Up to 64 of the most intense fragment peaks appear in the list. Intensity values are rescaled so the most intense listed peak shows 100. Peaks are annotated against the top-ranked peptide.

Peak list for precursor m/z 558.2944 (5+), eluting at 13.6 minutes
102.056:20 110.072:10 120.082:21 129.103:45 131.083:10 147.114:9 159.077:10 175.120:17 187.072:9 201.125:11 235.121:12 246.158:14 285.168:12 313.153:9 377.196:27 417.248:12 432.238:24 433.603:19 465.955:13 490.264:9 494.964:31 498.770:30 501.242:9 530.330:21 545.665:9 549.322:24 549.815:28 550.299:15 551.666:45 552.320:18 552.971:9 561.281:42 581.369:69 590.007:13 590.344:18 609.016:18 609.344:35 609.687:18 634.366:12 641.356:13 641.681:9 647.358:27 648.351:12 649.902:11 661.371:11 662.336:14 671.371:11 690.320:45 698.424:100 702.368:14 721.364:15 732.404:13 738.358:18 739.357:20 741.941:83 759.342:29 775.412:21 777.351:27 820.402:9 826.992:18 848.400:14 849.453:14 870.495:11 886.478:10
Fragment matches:
m/z 102.056: imm. E
m/z 110.072: imm. H
m/z 120.082: imm. F
m/z 129.103: y1-H2O
m/z 131.083: int. SA-CO
m/z 147.114: y1
m/z 159.077: int. SA
m/z 187.072: int. AD
m/z 201.125: int. LS
m/z 235.121: int. PH
m/z 285.168: b2
m/z 432.238: b3
m/z 433.603: y12+++
m/z 465.955: y13+++
m/z 494.964: y14+++
m/z 551.666: y16+++
m/z 561.281: b4
m/z 581.369: y11++
m/z 590.007: y17+++
m/z 590.344: y17+++ isotope
m/z 609.016: y18+++
m/z 647.358: y19+++
m/z 649.902: y12++
m/z 690.320: b5
m/z 698.424: y13++
m/z 741.941: y14++
m/z 759.342: b6-H2O
m/z 777.351: b6
m/z 820.402: a7
m/z 826.992: y16++
m/z 848.400: b7
Potential peptides:
  RQFEESADGDGLSPHPGAARPVLRPK (prob. 99%)
Mods: none
Molecular formula: C120H191N39O38
Matched intensity: 61%
Backbone bonds with an ion: 14 of 25
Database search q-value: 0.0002
Source protein: ATP-dependent helicase/nuclease subunit A (addA, A0A8S0XXK1)
Protein's organism: Acididesulfobacillus acetoxydans
Order taken from the database: R1-Q2, G11-L12, P16-P25

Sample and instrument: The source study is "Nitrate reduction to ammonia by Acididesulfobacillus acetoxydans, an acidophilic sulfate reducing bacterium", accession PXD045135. Sample: Acididesulfobacillus acetoxydans. Sample details: strain: DSM 29876; material: cells; medium: anoxic basal medium with glycerol and yeast extract; time: mid-exponential phase; treatment: sulfate as electron acceptor (20 mM sulfate). Cleavage enzyme: trypsin. Measured on Orbitrap Exploris 480 (HCD).